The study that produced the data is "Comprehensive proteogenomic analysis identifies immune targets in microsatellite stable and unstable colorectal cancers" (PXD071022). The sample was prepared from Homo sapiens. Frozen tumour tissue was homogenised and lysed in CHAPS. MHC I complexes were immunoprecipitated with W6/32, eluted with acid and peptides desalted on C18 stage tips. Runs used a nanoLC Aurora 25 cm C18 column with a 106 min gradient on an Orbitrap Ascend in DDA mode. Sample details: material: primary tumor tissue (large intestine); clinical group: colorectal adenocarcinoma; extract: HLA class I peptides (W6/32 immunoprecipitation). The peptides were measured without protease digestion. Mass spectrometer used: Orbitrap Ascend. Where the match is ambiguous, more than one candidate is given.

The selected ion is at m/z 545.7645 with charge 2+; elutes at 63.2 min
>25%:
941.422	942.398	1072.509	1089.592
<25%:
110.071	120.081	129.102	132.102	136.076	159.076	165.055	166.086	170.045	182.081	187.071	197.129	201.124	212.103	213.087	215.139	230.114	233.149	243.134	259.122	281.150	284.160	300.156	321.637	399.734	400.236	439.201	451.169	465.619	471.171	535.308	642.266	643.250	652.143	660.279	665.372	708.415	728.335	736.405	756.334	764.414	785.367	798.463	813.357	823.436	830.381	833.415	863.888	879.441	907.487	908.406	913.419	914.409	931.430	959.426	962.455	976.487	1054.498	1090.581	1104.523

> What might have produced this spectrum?
1. QEMRDLGEL (confidence 0.99)

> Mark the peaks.
- 942.398: b8-NH3
- 941.422: b8-H2O
- 813.357: b7-NH3
- 959.426: b8
- 643.250: b5-NH3
- 833.415: y7
- 756.334: b6-NH3
- 243.134: y2-H2O
- 132.102: y1
- 830.381: b7
- 300.156: y3-H2O
- 321.637: b5-H2O^2+
- 962.455: y8
- 660.279: b5
- 931.430: a8
- 230.114: a2
- 642.266: b5-H2O

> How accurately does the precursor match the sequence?
Compared with the calculated m/z (545.7635), the error amounts to +1.8 ppm.